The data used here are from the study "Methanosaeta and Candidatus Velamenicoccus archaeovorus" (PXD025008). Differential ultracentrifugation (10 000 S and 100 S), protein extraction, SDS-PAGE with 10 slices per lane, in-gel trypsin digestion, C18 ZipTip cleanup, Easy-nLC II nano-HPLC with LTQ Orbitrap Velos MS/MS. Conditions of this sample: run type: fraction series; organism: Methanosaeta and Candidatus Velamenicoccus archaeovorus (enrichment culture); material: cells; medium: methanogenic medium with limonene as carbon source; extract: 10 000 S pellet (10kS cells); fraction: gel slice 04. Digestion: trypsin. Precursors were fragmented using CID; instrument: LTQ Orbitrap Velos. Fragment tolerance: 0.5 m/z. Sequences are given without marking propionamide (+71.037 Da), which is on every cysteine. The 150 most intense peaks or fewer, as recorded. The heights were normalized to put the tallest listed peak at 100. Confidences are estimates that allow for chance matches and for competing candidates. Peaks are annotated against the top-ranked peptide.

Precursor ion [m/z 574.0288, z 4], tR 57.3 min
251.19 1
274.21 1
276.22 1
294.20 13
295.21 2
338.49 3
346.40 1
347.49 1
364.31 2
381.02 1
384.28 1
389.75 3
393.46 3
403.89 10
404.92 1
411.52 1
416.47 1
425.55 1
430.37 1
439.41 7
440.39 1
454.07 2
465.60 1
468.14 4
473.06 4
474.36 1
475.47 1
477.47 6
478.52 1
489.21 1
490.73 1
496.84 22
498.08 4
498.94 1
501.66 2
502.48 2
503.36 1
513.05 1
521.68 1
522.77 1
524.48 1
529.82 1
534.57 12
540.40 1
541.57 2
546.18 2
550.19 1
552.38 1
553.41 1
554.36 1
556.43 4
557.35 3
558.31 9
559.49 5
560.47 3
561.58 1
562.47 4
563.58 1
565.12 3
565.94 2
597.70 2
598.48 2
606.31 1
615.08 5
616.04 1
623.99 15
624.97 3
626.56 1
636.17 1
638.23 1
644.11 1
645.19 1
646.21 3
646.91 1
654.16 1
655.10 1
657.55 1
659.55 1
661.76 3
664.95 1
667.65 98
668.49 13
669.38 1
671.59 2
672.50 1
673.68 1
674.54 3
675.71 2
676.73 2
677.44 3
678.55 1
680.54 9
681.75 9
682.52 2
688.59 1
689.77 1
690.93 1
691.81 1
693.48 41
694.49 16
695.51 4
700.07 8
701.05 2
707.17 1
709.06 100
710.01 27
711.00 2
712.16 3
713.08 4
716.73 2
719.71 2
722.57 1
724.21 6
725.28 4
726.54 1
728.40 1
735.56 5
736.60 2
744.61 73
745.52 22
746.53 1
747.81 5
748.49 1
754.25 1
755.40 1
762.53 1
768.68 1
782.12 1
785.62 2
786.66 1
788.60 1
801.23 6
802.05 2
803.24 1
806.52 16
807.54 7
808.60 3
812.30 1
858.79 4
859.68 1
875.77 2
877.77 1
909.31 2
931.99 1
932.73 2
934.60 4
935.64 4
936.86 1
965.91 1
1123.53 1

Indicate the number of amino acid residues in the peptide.
It contains 20 residues.

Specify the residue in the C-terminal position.
K = lysine.

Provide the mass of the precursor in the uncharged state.
Mass (neutral) 2292.086 Da, computed as (m/z − 1.00728) × 4.

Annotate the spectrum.
294.20 y2 +FK | 556.43 y4 +M[Oxidation]D | 623.99 y10^2 | 680.54 y11^2 +L | 709.06 y12^2 +G | 744.61 y13^2 +A | 496.84 y13^3 | 534.57 y14^3 +I | 477.47 b4 | 693.48 b6 +TD | 806.52 b7 +I | 403.89 b7^2 | 934.60 b9 +AG | 667.65 b18^3 | 478.52 b4 M+1 | 694.49 b6 M+1 | 807.54 b7 M+1

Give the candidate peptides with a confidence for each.
HLLLTDIAGLEDHHGDM[Oxidation]DFK, probability 0.98